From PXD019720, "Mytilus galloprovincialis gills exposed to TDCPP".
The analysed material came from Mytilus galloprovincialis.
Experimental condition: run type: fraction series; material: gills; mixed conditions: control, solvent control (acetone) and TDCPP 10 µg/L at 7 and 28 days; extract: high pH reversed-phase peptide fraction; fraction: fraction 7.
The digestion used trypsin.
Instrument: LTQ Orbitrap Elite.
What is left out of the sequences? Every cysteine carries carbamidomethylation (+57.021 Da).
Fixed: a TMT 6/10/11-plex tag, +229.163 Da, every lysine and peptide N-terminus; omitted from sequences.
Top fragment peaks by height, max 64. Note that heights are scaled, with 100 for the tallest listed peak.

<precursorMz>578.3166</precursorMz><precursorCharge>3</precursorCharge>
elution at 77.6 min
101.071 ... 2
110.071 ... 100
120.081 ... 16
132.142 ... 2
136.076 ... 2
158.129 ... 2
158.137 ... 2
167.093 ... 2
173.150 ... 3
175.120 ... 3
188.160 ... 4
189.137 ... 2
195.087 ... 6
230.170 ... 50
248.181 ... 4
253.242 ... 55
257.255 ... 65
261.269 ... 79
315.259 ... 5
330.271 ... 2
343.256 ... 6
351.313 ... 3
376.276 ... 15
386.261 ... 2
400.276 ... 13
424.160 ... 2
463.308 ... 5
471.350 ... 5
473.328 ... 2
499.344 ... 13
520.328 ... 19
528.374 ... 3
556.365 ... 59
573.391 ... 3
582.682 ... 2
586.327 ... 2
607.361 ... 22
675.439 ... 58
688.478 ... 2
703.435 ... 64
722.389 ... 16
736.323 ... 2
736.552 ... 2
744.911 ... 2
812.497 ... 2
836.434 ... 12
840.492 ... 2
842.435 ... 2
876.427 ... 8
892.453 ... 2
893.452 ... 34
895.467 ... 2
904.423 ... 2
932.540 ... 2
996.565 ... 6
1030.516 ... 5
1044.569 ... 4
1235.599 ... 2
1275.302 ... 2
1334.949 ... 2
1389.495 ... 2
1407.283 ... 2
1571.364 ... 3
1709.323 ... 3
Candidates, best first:
1. IGVGFHGNDSGSK | almost certain, 99%
PTMs: only the fixed ones
Chemical formula: C70[13C]8H123N19[15N]2O23
Precursor error: -1.7 ppm
Intensity explained: 66%
Bonds covered: 12 of 12
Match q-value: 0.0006
From protein: Hydrocephalus-inducing protein (MGAL_10B001157, A0A8B6GDL3)
Protein positions: 2261-2273
Fragment annotation: 110.071 -> Imm-H | 120.081 -> Imm-F | 167.093 -> internal HG-CO | 195.087 -> internal HG | 230.170 -> intact tag | 315.259 -> a_1 | 343.256 -> b_1 | 376.276 -> y_1 | 400.276 -> b_2 | 424.160 -> internal HGND | 463.308 -> y_2 | 471.350 -> a_3 | 499.344 -> b_3 | 520.328 -> y_3 | 528.374 -> a_4 | 556.365 -> b_4 | 607.361 -> y_4 | 675.439 -> a_5 | 703.435 -> b_5 | 722.389 -> y_5 | 812.497 -> a_6 | 836.434 -> y_6 | 840.492 -> b_6 | 876.427 -> y_7-NH3 | 893.452 -> y_7 | 1030.516 -> y_8